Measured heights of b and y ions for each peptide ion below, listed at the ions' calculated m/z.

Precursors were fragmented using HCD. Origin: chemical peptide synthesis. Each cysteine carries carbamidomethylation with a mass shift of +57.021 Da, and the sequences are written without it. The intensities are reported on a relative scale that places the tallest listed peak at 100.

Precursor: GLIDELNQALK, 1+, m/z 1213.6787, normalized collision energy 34
{1067.57, 8%} = b10,{1043.57, 12%} = y9,{954.49, 37%} = b9,{930.49, 27%} = y8,{883.45, 32%} = b8,{815.46, 45%} = y7,{755.39, 24%} = b7,{686.42, 48%} = y6
{641.35, 38%} = b6,{573.34, 100%} = y5,{528.27, 89%} = b5,{459.29, 59%} = y4,{399.22, 33%} = b4,{331.23, 28%} = y3,{284.20, 21%} = b3,{260.20, 15%} = y2
{171.11, 16%} = b2,{147.11, 9%} = y1

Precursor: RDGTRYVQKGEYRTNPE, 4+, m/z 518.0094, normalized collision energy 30
{965.43, 3%} = y8,{908.41, 1%} = y7,{779.37, 3%} = y6,{645.83, 2%} = b11++,{641.33, 1%} = b16+++,{616.30, 1%} = y5,{608.97, 100%} = b15+++,{599.97, 9%} = y15+++
{570.96, 3%} = b14+++,{552.80, 9%} = b9++,{547.28, 1%} = y13+++,{547.27, 1%} = y9++,{537.28, 3%} = b13+++,{488.75, 8%} = b8++,{485.24, 1%} = b12+++,{430.89, 3%} = b11+++
{424.72, 4%} = b7++,{387.88, 3%} = b10+++,{375.19, 1%} = b6++,{293.66, 1%} = b5++,{272.14, 2%} = b2,{245.11, 35%} = y2,{148.06, 4%} = y1

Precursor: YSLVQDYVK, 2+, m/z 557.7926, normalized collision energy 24
{968.47, 2%} = b8,{951.51, 61%} = y8,{869.40, 2%} = b7,{864.48, 100%} = y7,{751.40, 83%} = y6,{706.34, 2%} = b6,{652.33, 68%} = y5,{591.31, 2%} = b5
{524.27, 13%} = y4,{476.26, 3%} = y8++,{463.26, 9%} = b4,{432.74, 18%} = y7++,{409.24, 7%} = y3,{364.19, 15%} = b3,{326.67, 1%} = y5++,{251.10, 57%} = b2
{246.18, 4%} = y2,{147.11, 11%} = y1

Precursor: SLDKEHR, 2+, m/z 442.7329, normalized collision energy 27
{684.34, 100%} = y5,{569.32, 43%} = y4,{441.22, 50%} = y3,{399.22, 39%} = y6++,{342.67, 71%} = y5++,{312.18, 55%} = y2,{201.12, 60%} = b2,{175.12, 92%} = y1

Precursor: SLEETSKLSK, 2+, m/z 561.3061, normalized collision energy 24
{975.50, 11%} = b9,{921.49, 100%} = y8,{888.47, 13%} = b8,{792.45, 52%} = y7,{775.38, 6%} = b7,{663.40, 32%} = y6,{562.36, 12%} = y5,{560.26, 5%} = b5
{517.79, 18%} = y9++,{475.32, 4%} = y4,{461.25, 72%} = y8++,{459.21, 8%} = b4,{396.73, 1%} = y7++,{347.23, 8%} = y3,{330.17, 23%} = b3,{234.14, 14%} = y2
{201.12, 60%} = b2,{147.11, 9%} = y1

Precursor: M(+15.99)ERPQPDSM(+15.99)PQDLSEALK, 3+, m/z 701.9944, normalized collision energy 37
{1104.44, 17%} = b9,{1000.53, 75%} = y9,{957.41, 28%} = b8,{903.48, 17%} = y8,{870.38, 35%} = b7,{836.40, 5%} = y15++,{775.42, 38%} = y7,{660.39, 18%} = y6
{658.30, 100%} = b5,{547.31, 24%} = y5,{500.77, 28%} = y9++,{479.21, 9%} = b8++,{460.28, 11%} = y4,{435.69, 11%} = b7++,{433.19, 15%} = b3,{331.23, 10%} = y3
{329.65, 11%} = b5++,{260.20, 33%} = y2,{147.11, 52%} = y1

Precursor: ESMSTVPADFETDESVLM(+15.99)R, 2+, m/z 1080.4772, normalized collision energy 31
{1812.83, 2%} = y16,{1624.75, 4%} = y14,{1525.68, 100%} = y13,{1428.63, 4%} = y12,{1357.59, 5%} = y11,{1242.57, 11%} = y10,{1095.50, 8%} = y9,{966.46, 11%} = y8
{865.41, 4%} = y7,{812.88, 3%} = y14++,{763.35, 16%} = y13++,{750.38, 12%} = y6,{635.27, 4%} = b6,{621.34, 8%} = y5,{536.20, 4%} = b5,{534.31, 2%} = y4
{435.24, 7%} = y3,{435.15, 4%} = b4,{348.12, 11%} = b3,{322.15, 4%} = y2,{217.08, 8%} = b2,{175.12, 7%} = y1

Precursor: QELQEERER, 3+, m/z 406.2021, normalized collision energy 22
{544.77, 17%} = y8++,{480.25, 99%} = y7++,{423.71, 100%} = y6++,{371.19, 8%} = b3,{359.68, 67%} = y5++,{295.16, 28%} = y4++,{258.11, 5%} = b2,{230.63, 4%} = y3++
{175.12, 9%} = y1

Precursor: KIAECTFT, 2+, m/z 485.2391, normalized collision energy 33
{850.41, 10%} = b7,{703.34, 35%} = b6,{602.30, 12%} = b5,{528.21, 1%} = y4,{442.27, 15%} = b4,{368.18, 1%} = y3,{352.18, 1%} = b6++,{313.22, 9%} = b3
{301.65, 4%} = b5++,{267.13, 22%} = y2,{242.19, 8%} = b2,{221.64, 1%} = b4++,{120.07, 100%} = y1

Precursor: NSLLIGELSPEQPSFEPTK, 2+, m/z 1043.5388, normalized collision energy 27
{1771.91, 6%} = y16,{1741.86, 4%} = b16,{1658.83, 29%} = y15,{1545.74, 86%} = y14,{1488.72, 15%} = y13,{1359.68, 33%} = y12,{1246.59, 86%} = y11,{1159.56, 100%} = y10
{933.47, 7%} = y8,{927.51, 17%} = b9,{840.48, 13%} = b8,{829.92, 4%} = y15++,{727.40, 23%} = b7,{598.36, 6%} = b6,{541.33, 25%} = b5,{474.26, 11%} = y4
{428.25, 95%} = b4,{345.21, 31%} = y3,{315.17, 81%} = b3,{202.08, 13%} = b2,{147.11, 7%} = y1

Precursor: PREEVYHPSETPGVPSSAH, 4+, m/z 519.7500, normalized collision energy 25
{1325.61, 1%} = b11,{1224.56, 1%} = b10,{911.44, 7%} = b7,{789.88, 25%} = b14++,{774.38, 1%} = b6,{751.37, 1%} = y8,{740.35, 100%} = b13++,{711.84, 1%} = b12++
{663.31, 22%} = b11++,{612.79, 6%} = b10++,{611.31, 1%} = b5,{597.30, 1%} = y6,{559.27, 1%} = b15+++,{548.26, 1%} = b9++,{512.25, 1%} = b4,{504.75, 1%} = b8++
{498.23, 57%} = y5,{493.90, 1%} = b13+++,{456.22, 1%} = b7++,{401.18, 10%} = y4,{376.19, 2%} = y8++,{314.15, 3%} = y3,{299.15, 1%} = y6++,{249.62, 65%} = y5++
{227.11, 2%} = y2,{156.08, 7%} = y1

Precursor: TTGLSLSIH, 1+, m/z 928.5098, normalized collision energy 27
{773.44, 23%} = b8,{726.41, 33%} = y7,{660.36, 35%} = b7,{573.32, 24%} = b6,{556.31, 38%} = y5,{469.28, 31%} = y4,{460.24, 16%} = b5,{373.21, 15%} = b4
{356.19, 90%} = y3,{269.16, 44%} = y2,{260.12, 11%} = b3,{156.08, 100%} = y1